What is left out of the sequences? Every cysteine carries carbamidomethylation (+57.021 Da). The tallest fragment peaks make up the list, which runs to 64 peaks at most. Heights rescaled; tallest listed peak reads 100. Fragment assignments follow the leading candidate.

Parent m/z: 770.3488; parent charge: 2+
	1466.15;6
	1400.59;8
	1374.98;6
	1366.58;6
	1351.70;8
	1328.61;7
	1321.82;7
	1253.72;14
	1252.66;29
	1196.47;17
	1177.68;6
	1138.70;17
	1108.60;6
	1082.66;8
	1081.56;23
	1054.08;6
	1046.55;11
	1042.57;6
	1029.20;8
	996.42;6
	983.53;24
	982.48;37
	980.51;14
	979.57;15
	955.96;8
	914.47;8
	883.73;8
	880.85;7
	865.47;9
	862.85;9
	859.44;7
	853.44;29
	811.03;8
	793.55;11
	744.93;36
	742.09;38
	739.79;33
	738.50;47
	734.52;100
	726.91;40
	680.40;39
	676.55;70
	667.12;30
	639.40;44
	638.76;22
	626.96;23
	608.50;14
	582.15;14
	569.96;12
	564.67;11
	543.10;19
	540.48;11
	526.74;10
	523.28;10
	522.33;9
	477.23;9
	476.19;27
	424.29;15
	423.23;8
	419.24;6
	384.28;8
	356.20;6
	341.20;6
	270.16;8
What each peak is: 419.24 is y3 +EDR, 476.19 is y4 +G, 639.40 is y5 +Y, 738.50 is y6 +V, 853.44 is y7 +D, 982.48 is y8 +E, 1081.56 is y9 +V, 1138.70 is y10 +G, 569.96 is y10^2, 1252.66 is y12 +GG, 626.96 is y12^2, 1351.70 is y13 +V, 676.55 is y13^2, 726.91 is y14^2 +T, 1177.68 is y11-H2O, 270.16 is b3-H2O, 384.28 is b5-H2O, 1046.55 is b11-H2O, 477.23 is y4 iso1, 983.53 is y8 iso1, 1082.66 is y9 iso1, 1253.72 is y12 iso1
What it could be:
- STVGGGVEDVYGEDR | 99%
Theoretical neutral mass: 1538.6849 Da
Precursor error: -1.2 ppm
Explained intensity: 45%
Bonds covered: 11 of 14
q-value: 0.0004
Neutral mass: 1538.683 Da
Order taken from the database: E13-R15

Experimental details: The sample was obtained from Populus tremula x Populus alba. Sample conditions: strain: INRA 717-1B4; material: leaf; extract: chitin bead affinity pull-down, SDS-PAGE gel slice in-gel tryptic digest. The peptides result from digestion with trypsin. Instrument of acquisition: LTQ Orbitrap Velos. The fragment scans are low resolution (about ±0.5 m/z).